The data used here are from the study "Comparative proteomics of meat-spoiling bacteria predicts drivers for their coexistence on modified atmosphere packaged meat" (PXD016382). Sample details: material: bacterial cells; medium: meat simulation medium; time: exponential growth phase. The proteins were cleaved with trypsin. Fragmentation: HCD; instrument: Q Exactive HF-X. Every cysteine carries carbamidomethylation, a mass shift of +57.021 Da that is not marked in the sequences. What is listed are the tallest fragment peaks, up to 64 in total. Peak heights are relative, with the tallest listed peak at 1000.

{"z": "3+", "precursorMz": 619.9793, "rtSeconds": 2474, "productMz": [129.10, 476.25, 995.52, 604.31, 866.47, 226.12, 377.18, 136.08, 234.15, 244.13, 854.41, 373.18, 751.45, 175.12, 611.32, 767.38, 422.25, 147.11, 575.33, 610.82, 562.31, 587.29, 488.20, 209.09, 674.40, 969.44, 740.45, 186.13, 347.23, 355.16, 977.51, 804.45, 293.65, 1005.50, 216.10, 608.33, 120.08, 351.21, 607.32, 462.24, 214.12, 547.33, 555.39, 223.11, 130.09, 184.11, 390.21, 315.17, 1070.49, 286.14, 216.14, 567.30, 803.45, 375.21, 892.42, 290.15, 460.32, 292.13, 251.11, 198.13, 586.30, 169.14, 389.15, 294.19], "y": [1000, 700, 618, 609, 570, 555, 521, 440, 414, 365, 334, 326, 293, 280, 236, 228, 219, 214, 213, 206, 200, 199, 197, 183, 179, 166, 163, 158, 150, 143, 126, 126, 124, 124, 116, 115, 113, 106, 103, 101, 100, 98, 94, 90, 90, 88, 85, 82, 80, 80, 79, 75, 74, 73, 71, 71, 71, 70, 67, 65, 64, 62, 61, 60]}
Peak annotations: [(175.12, "y1"), (290.15, "y2"), (377.18, "y3"), (476.25, "y4"), (604.31, "y5"), (767.38, "y6"), (854.41, "y7"), (969.44, "y8"), (1070.49, "y9"), (186.13, "b2"), (315.17, "b3"), (462.24, "b4"), (575.33, "b5"), (674.40, "b6"), (586.30, "y5-18"), (587.29, "y5-17"), (293.65, "y5-18^2"), (223.11, "b4-17^2"), (547.33, "a5"), (390.21, "internal-EFI"), (120.08, "Imm-F"), (136.08, "Imm-Y")]
Suggested sequence: GKEFIVNTDSYQVSDR
Confidence: 0.99
Error: +13.8 ppm
Explained intensity: 38%
Source protein: DNA topoisomerase 4 subunit A (parC, A0AAW9JUK9)
Location: 773-788
Protein's organism: Carnobacterium maltaromaticum
Observed mass: 1856.916 Da
Residues the ladder does not order: G1-K2